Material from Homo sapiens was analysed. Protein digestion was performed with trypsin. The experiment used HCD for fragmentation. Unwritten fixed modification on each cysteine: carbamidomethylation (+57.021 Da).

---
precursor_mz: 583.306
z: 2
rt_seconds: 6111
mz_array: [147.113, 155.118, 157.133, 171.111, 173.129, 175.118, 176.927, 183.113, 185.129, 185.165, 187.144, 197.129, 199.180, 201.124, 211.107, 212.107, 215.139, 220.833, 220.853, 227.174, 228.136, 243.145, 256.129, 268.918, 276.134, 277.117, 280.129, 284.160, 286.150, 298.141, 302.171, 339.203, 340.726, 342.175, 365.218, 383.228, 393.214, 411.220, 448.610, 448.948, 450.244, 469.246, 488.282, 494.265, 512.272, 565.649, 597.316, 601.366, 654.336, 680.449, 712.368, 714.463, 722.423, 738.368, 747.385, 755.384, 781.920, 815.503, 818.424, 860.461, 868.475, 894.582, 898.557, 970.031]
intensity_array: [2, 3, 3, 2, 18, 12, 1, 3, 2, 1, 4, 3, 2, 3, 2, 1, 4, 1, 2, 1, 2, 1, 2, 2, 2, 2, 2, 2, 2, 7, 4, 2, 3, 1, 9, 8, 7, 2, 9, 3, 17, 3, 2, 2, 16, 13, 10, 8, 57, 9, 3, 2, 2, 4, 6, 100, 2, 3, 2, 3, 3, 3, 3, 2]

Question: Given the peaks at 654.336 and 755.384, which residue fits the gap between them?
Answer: Delta = 101.048; match: threonine (T) (residue mass 101.048).

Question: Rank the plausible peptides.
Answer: (-17.03)-QVSITGFFQR
ID confidence: secure
Runners-up: -

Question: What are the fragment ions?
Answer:
* 173.129 = int(SI-CO)
* 175.118 = y1
* 183.113 = a2
* 187.144 = int(IT-CO)
* 197.129 = int(IT-H2O)
* 201.124 = int(SI)
* 211.107 = b2
* 215.139 = int(IT)
* 276.134 = int(FQ)
* 280.129 = b3-H2O
* 284.160 = int(SIT-H2O)
* 286.150 = y2-NH3
* 298.141 = b3
* 302.171 = int(SIT)
* 383.228 = a4
* 393.214 = b4-H2O
* 411.220 = b4
* 450.244 = y3
* 469.246 = y8-H2O²⁺
* 494.265 = b5-H2O
* 512.272 = b5
* 597.316 = y4
* 654.336 = y5
* 738.368 = y6-NH3
* 755.384 = y6
* 868.475 = y7

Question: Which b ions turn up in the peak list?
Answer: b2, b3, b4 and b5.

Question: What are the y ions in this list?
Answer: y1, y3, y4, y5, y6 and y7.